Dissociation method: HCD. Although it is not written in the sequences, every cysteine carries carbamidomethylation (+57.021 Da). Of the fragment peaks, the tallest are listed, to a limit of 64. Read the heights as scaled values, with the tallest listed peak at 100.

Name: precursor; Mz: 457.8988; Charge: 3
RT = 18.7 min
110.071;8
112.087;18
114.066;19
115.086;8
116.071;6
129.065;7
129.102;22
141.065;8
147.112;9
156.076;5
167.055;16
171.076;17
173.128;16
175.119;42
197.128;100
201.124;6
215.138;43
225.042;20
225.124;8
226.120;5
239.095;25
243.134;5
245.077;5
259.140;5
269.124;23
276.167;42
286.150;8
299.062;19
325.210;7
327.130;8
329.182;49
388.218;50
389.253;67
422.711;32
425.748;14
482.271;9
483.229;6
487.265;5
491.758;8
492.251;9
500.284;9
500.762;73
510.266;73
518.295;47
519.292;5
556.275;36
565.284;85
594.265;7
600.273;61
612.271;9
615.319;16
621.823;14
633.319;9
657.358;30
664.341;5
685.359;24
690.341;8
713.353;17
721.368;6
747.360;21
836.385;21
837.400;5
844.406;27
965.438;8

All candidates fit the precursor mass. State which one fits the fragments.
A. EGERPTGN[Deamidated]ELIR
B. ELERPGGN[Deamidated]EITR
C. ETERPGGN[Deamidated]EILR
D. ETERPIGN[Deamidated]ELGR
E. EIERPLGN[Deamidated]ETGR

B, i.e. ELERPGGN[Deamidated]EITR.

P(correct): 99%
Assigned peaks: y1 175.12 | y2 276.17 | y3 389.25 | y4 518.30 | y5 633.32 | y6 690.34 | y7 747.36 | y8 844.41 | y8^2+ 422.71 | y9^2+ 500.76 | y10^2+ 565.28 | y11^2+ 621.82 | b2 243.13 | y2-17 259.14 | y4-18 500.28 | y9-18^2+ 491.76 | y9-17^2+ 492.25 | y10-18^2+ 556.28 | b2-18 225.12 | b4-18 510.27 | b6-18 664.34 | b7-18 721.37 | b8-18 836.39 | b9-18 965.44 | a2 215.14 | internal-N[Deamidated]E 245.08 | internal-ER 286.15 | internal-PGGN[Deamidated] 327.13 | imm R-17 112.09